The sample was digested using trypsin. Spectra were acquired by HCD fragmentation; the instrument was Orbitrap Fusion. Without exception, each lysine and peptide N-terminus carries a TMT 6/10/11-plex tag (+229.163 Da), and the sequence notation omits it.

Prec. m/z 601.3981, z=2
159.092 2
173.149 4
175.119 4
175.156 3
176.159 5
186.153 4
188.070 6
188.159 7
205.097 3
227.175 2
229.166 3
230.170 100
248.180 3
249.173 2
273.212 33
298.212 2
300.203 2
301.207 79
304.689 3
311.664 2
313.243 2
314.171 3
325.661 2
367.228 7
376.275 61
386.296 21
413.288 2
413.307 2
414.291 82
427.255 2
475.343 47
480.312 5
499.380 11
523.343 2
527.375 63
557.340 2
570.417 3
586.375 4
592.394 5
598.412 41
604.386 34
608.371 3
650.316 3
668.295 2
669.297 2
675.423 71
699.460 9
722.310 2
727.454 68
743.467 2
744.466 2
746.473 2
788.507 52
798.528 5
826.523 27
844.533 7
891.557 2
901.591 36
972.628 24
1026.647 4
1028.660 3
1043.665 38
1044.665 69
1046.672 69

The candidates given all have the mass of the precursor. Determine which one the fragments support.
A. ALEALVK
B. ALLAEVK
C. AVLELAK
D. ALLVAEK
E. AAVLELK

Final answer: B, ALLAEVK.

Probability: 99%
Fragment assignments:
227.175 internal-LL
230.170 cleaved tag
273.212 a1
298.212 internal-LLA
301.207 b1
314.171 internal-LAE
376.275 y1
386.296 a2
414.291 b2
427.255 internal-LLAE
475.343 y2
499.380 a3
527.375 b3
570.417 a4
586.375 y3-H2O
592.394 p-H2O++
598.412 b4
604.386 y3
675.423 y4
699.460 a5
727.454 b5
788.507 y5
798.528 a6
826.523 b6
901.591 y6